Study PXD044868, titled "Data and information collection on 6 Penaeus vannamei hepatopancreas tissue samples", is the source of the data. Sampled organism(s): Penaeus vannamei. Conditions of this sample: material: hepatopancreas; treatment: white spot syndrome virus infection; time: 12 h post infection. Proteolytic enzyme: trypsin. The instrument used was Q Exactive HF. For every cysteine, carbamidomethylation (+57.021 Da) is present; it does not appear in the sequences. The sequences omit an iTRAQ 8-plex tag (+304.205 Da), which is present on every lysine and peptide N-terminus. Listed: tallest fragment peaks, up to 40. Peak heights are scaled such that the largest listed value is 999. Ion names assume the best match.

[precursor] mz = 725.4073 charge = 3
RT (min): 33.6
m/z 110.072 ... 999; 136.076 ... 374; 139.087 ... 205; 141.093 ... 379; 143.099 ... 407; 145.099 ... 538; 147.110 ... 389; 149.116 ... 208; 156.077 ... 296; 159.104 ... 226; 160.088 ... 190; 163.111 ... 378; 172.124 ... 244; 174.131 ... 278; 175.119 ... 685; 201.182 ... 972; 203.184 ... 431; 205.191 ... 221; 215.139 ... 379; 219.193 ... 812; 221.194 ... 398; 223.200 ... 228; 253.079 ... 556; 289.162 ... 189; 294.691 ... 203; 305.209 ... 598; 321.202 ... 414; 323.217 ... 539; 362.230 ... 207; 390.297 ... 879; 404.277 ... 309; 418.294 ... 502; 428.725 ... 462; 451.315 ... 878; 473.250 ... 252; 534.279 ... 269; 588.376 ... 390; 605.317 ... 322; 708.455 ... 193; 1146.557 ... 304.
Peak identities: 451.32 y1, 588.38 y2, 294.69 y2++, 362.23 b1, 534.28 b3, 605.32 b4, 110.07 imm H, 305.21 tag ion
Possible peptides: {"GGDAPTAAASLQELHK": 0.90}
Modifications: only the fixed ones
Elemental formula: C80[13C]14H156N26[15N]2O30
Monoisotopic mass: 2173.1953 Da
Mass error: +2.2 ppm
Explained intensity: 23%
Backbone bonds with an ion: 5 of 15
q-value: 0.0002
Species: Penaeus vannamei
Observed mass: 2173.200 Da